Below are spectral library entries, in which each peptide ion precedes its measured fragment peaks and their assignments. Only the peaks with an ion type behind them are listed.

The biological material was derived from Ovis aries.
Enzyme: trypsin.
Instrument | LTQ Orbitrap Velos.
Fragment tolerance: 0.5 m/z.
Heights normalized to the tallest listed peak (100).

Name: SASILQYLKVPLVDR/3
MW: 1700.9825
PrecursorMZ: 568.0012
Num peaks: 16
246.24 4 b3
341.27 10 b4-H2O
389.34 5 y3
414.04 4 y7(2+)
472.39 5 b5
502.48 14 y4
599.40 100 y5
615.89 14 y10(2+)
672.61 35 y11(2+)
698.63 8 y6
729.10 10 y12(2+)
763.69 9 b7 or y13-H2O(2+)
772.73 87 y13(2+)
876.63 15 b8
1004.76 16 b9
1103.78 13 b10
Confidence: high

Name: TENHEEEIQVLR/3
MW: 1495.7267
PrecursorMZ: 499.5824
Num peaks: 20
175.13 10 y1
231.16 13 b2
288.27 22 y2
387.30 71 y3
388.38 8 y3 M+1
435.23 11 b7(2+)
454.33 5 a4
465.25 12 b4-NH3
466.45 5 b4-NH3 M+1
515.48 100 y4
516.44 16 y4 M+1
556.12 21 b9(2+)
605.54 6 b10(2+)
611.33 11 b5
628.62 12 y5
634.04 9 y10(2+)
740.48 13 y6-NH3 or b6
869.42 41 b7
870.50 11 b7 M+1
982.49 6 b8
Confidence: high

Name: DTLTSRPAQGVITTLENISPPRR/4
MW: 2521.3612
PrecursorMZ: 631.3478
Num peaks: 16
189.10 9 a2
216.99 22 b2
312.13 42 b3-H2O
330.25 11 b3
431.35 12 b4
514.28 17 b10(2+)
541.28 16 y9(2+)
563.88 13 b11(2+)
592.10 25 y10(2+)
642.53 63 y11(2+)
674.47 16 b6
698.30 48 y19(3+)
699.11 79 y12(2+)
732.00 100 y20(3+)
777.29 19 y14(2+)
841.19 10 y15(2+)
Confidence: high